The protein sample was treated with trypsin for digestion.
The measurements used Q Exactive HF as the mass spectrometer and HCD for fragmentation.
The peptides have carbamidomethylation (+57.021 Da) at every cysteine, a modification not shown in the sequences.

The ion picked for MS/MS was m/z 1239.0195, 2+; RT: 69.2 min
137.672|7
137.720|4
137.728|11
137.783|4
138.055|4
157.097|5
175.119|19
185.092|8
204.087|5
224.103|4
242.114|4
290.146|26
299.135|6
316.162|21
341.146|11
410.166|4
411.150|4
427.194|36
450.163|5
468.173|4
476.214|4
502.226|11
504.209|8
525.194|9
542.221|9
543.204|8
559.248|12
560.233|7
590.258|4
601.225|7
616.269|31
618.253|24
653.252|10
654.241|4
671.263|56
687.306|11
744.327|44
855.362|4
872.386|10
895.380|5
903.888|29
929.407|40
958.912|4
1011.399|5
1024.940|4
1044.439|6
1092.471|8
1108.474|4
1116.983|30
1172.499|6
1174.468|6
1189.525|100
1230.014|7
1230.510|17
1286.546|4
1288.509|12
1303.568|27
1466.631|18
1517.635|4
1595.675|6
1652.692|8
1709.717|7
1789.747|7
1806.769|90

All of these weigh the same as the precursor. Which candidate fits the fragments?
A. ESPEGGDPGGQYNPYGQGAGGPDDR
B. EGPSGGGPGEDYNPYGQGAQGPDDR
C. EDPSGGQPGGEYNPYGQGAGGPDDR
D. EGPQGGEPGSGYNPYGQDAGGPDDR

EDPSGGQPGGEYNPYGQGAGGPDDR, option C. Matched b and y ions by option: 16 for A, 7 for B, 26 for C and 7 for D.

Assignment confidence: confident
Fragment matches: 157.097 internal PS-CO | 175.119 y1 | 185.092 internal PS | 224.103 internal PSG-H2O | 242.114 internal PSG | 290.146 y2 | 299.135 internal PSGG | 341.146 internal PGGE | 411.150 b4-H2O | 427.194 internal PSGGQ | 468.173 b5-H2O | 502.226 y4 | 504.209 internal EYNP | 525.194 b6-H2O | 542.221 y5-NH3 | 543.204 b6 | 559.248 y5 | 616.269 y6 | 618.253 internal PGGEYN | 653.252 b7-H2O | 654.241 b7-NH3 | 671.263 b7 | 687.306 y7 | 744.327 y8 | 855.362 y17++ | 872.386 y9 | 895.380 y18-NH3++ | 903.888 y18++ | 929.407 y10 | 958.912 y19-H2O++ | 1011.399 b11 | 1024.940 y21++ | 1092.471 y11 | 1108.474 y23-NH3++ | 1116.983 y23++ | 1172.499 y12-NH3 | 1174.468 b12 | 1189.525 y12 | 1230.014 precursor-H2O++ | 1230.510 precursor-NH3++ | 1286.546 y13-NH3 | 1288.509 b13 | 1303.568 y13 | 1466.631 y14 | 1595.675 y15 | 1652.692 y16 | 1709.717 y17 | 1789.747 y18-NH3 | 1806.769 y18